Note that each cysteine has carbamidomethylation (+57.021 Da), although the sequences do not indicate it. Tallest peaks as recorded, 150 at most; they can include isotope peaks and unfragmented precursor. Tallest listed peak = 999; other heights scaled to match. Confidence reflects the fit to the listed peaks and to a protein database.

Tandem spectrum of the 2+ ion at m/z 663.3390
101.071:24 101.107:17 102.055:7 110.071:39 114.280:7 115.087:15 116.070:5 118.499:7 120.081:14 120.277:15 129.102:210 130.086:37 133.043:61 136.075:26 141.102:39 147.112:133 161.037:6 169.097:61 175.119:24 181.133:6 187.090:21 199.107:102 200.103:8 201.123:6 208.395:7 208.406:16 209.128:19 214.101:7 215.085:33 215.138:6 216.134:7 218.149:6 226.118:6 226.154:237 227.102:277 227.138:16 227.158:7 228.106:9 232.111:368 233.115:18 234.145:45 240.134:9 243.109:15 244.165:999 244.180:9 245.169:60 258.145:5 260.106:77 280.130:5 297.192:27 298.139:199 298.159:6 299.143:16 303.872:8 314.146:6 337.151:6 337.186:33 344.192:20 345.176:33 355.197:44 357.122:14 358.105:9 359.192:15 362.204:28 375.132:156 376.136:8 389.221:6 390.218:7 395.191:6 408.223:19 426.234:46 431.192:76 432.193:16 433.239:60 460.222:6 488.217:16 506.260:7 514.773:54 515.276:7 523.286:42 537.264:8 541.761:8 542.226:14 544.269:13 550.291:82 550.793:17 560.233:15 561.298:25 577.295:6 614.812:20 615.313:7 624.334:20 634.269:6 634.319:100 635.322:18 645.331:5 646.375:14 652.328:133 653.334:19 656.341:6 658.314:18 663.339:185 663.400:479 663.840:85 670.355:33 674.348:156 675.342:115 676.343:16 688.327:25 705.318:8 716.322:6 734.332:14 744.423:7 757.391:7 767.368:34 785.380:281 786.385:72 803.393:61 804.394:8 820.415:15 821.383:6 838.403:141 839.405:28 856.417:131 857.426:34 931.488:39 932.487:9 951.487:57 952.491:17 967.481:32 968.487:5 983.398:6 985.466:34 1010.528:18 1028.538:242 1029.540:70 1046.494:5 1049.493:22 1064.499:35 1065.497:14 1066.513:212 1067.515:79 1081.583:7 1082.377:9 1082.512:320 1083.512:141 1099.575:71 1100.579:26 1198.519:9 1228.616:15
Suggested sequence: PEAPKEPAFDPK
Certainty: confident
Modifications: none
Molecular formula: C61H92N14O19
Precursor error: -2.2 ppm
Intensity explained: 64%
Backbone bonds with an ion: 11 of 11
Observed mass: 1324.663 Da
Peptide ends: one end was not made by the enzyme
Residues the ladder does not order: none
Annotated peaks: 101.107 is imm(K) | 102.055 is imm(E) | 120.081 is imm(F) | 129.102 is y1-H2O+ | 130.086 is y1-NH3+ | 141.102 is int. AP-CO | 147.112 is y1+ | 169.097 is int. AP | 199.107 is a2+ | 226.154 is y2-H2O+ | 227.102 is b2+ | 227.138 is y2-NH3+ | 227.158 is y2-H2O+ M+1 | 228.106 is b2+ M+1 | 240.134 is int. KE-H2O | 244.165 is y2+ | 245.169 is y2+ M+1 | 258.145 is int. KE | 280.130 is b3-H2O+ | 297.192 is int. APK | 298.139 is b3+ | 299.143 is b3+ M+1 | 337.186 is int. PKE-H2O | 355.197 is int. PKE | 359.192 is y3+ | 395.191 is b4+ | 426.234 is int. EAPK | 431.192 is int. PAFD | 432.193 is int. PAFD M+1 | 506.260 is y4+ | 514.773 is y9++ | 515.276 is y9++ M+1 | 523.286 is b5+ | 541.761 is b10++ | 550.291 is y10++ | 550.793 is y10++ M+1 | 577.295 is y5+ | 614.812 is y11++ | 615.313 is y11++ M+1 | 624.334 is a6+ | 634.319 is b6-H2O+ | 635.322 is b6-H2O+ M+1 | 652.328 is b6+ | 653.334 is b6+ M+1 | 656.341 is y6-H2O+ | 663.339 is precursor++ | 663.840 is precursor++ M+1 | 670.355 is int. PKEPAF | 674.348 is y6+ | 785.380 is y7-H2O+ | 786.385 is y7-H2O+ M+1 | 803.393 is y7+ | 804.394 is y7+ M+1 | 820.415 is b8+ | 931.488 is y8+ | 932.487 is y8+ M+1 | 967.481 is b9+ | 968.487 is b9+ M+1 | 1010.528 is y9-H2O+ | 1028.538 is y9+ | 1029.540 is y9+ M+1 | 1064.499 is b10-H2O+ | 1065.497 is b10-H2O+ M+1 | 1082.512 is b10+ | 1083.512 is b10+ M+1 | 1099.575 is y10+ | 1100.579 is y10+ M+1 | 1228.616 is y11+

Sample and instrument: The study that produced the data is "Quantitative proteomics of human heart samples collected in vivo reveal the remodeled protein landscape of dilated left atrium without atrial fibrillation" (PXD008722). Sampled organism(s): Homo sapiens. Experimental condition: material: right atrium biopsy; clinical group: mitral valve regurgitation; fraction: 3. Digestion enzyme: trypsin. Note that the data were acquired on Q Exactive with HCD fragmentation.